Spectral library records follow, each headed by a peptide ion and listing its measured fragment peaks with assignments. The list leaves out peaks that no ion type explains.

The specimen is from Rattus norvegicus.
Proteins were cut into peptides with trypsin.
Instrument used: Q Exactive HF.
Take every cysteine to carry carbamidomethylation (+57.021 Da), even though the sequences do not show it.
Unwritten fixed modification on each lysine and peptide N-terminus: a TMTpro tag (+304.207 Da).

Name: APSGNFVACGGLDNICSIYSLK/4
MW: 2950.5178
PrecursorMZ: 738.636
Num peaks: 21
120.081 78 immonium F
136.076 29 immonium Y
305.215 7 intact tag
343.161 6 int LDN
348.257 5 a1
376.252 31 b1
451.320 62 y1
560.337 9 b3
564.404 27 y2
617.359 11 b4
651.437 41 y3
731.402 100 b5
814.501 45 y4
850.475 14 a6
878.470 76 b6
927.586 6 y5
977.539 29 b7
1014.619 10 y6
1048.577 22 b8
1174.650 13 y7
1777.886 7 b15
Confidence: very strong, 99%